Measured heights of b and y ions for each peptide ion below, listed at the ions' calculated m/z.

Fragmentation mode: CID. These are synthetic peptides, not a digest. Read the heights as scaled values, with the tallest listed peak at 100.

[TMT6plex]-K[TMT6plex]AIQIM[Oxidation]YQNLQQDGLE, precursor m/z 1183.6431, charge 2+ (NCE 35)
561.251  7 = y5+
587.428  26 = b1+
658.465  15 = b2+
689.310  9 = y6+
725.928  13 = b8++
771.549  35 = b3+
782.950  30 = b9++
802.394  4 = y7+
839.492  37 = b10++
899.608  46 = b4+
903.521  54 = b11++
916.437  7 = y8+
967.550  26 = b12++
1012.692  61 = b5+
1025.064  100 = b13++
1044.496  17 = y9+
1053.575  72 = b14++
1110.117  65 = b15++
1159.727  26 = b6+
1207.559  4 = y10+
1322.791  20 = b7+
1354.594  4 = y11+
1450.849  30 = b8+
1467.678  2 = y12+
1564.892  17 = b9+
1595.737  2 = y13+
1677.976  33 = b10+
1806.035  15 = b11+

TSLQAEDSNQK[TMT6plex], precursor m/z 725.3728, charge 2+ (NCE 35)
302.171  4 = b3+
376.276  58 = y1+
410.722  1 = y5++
430.230  16 = b4+
501.267  19 = b5+
504.334  35 = y2+
510.762  7 = y7++
574.791  48 = y8++
618.377  41 = y3+
630.309  22 = b6+
631.333  83 = y9++
674.849  4 = y10++
705.409  57 = y4+
745.336  17 = b7+
820.436  95 = y5+
832.368  10 = b8+
946.411  12 = b9+
949.479  93 = y6+
1020.516  100 = y7+
1074.470  26 = b10+
1148.574  10 = y8+
1261.659  1 = y9+

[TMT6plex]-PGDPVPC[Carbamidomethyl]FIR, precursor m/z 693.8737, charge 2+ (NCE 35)
384.244  3 = b2+
499.271  89 = b3+
596.324  2 = b4+
888.476  100 = y7+
952.476  1 = b7+
1099.544  2 = b8+
1212.628  3 = b9+

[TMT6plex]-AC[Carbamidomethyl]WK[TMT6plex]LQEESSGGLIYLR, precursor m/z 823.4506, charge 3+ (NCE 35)
288.203  2 = y2+
301.207  10 = b1+
439.758  1 = y8++
451.266  10 = y3+
461.238  11 = b2+
502.791  44 = b4++
559.333  34 = b5++
564.350  6 = y4+
612.317  1 = y11++
623.363  69 = b6++
647.317  7 = b3+
676.346  1 = y12++
677.434  4 = y5+
687.884  75 = b7++
734.456  7 = y6+
752.405  81 = b8++
791.477  92 = y7+
795.921  24 = b9++
839.437  9 = b10++
867.948  13 = b11++
878.509  24 = y8+
896.459  84 = b12++
911.517  20 = y14++
953.001  100 = b13++
965.541  48 = y9+
1004.575  25 = b4+
1009.543  73 = b14++
1084.572  45 = y16++
1091.074  40 = b15++
1094.584  35 = y10+
1117.659  4 = b5+
1147.616  36 = b16++
1223.627  28 = y11+
1245.718  1 = b6+
1351.685  11 = y12+
1374.760  2 = b7+
1464.769  10 = y13+
1503.803  1 = b8+

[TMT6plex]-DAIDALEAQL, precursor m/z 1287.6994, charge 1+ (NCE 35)
416.234  6 = b2+
529.318  12 = b3+
644.361  70 = y6+
715.382  35 = b5+
828.466  47 = b6+
943.509  7 = y9+
957.509  98 = b7+
1028.546  81 = b8+
1156.605  100 = b9+

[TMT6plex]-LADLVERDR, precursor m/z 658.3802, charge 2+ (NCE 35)
290.146  4 = y2+
343.254  37 = b1+
394.225  3 = y6++
414.291  9 = b2+
446.247  4 = y3+
487.257  5 = y8++
513.811  4 = b7++
529.318  86 = b3+
571.324  35 = b8++
575.290  4 = y4+
642.402  13 = b4+
741.471  5 = b5+
787.442  37 = y6+
870.513  27 = b6+
902.469  6 = y7+
973.506  39 = y8+
1026.615  4 = b7+
1141.641  100 = b8+

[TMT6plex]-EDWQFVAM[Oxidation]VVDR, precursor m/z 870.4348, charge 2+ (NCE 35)
290.146  1 = y2+
359.213  12 = b1+
389.214  3 = y3+
474.240  100 = b2+
488.283  5 = y4+
633.819  1 = y10++
635.318  3 = y5+
660.319  13 = b3+
691.332  1 = y11++
706.355  9 = y6+
788.378  30 = b4+
805.424  8 = y7+
935.446  35 = b5+
952.492  10 = y8+
1034.514  39 = b6+
1080.551  6 = y9+
1105.552  24 = b7+
1252.587  7 = b8+
1266.630  45 = y10+
1351.655  5 = b9+
1381.657  7 = y11+
1450.724  4 = b10+
1565.751  27 = b11+